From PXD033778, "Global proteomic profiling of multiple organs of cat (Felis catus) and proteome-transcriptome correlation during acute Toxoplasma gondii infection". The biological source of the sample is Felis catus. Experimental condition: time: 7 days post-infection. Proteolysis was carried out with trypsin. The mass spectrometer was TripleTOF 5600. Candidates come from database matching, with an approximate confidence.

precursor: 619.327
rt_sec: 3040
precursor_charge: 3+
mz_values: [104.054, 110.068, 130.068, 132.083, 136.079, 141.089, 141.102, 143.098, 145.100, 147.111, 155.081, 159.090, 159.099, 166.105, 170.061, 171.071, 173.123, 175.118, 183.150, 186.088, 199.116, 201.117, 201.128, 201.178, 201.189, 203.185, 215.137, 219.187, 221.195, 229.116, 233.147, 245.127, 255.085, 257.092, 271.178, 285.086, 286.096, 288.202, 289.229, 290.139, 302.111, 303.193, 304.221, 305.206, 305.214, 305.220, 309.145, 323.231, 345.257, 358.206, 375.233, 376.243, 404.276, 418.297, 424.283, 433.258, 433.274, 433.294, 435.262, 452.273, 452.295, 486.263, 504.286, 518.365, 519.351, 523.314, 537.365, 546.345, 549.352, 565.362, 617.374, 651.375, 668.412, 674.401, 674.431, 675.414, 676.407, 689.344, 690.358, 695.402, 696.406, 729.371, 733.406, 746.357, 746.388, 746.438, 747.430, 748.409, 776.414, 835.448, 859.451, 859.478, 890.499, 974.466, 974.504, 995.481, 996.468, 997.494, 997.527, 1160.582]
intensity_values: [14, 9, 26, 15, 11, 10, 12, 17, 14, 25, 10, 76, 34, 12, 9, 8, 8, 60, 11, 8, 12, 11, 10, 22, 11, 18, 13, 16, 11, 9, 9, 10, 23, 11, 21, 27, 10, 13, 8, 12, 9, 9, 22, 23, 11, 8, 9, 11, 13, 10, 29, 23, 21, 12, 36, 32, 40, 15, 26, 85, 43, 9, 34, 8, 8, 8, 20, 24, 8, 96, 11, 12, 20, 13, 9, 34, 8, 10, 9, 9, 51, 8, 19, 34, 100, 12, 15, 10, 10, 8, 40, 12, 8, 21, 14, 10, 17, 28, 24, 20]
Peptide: (+304.21)-FLMWDIGGQESLR
Estimated probability: 99%
Runners-up: none found
PTMs: an iTRAQ 8-plex tag on the N-terminus
Formula: C77[13C]7H130N21[15N]O23S
Calculated mass: 1854.9605 Da
Backbone bonds with an ion: 10 of 12
Assigned peaks:
175.12 → y1
288.20 → y2
375.23 → y3
504.29 → y4
746.39 → y7
859.45 → y8
974.50 → y9
1160.58 → y10
452.27 → b1
565.36 → b2
696.41 → b3
997.53 → b5
271.18 → y2-NH3
358.21 → y3-NH3
486.26 → y4-H2O
424.28 → a1
537.37 → a2
668.41 → a3
104.05 → immonium M
159.09 → immonium W
305.21 → whole tag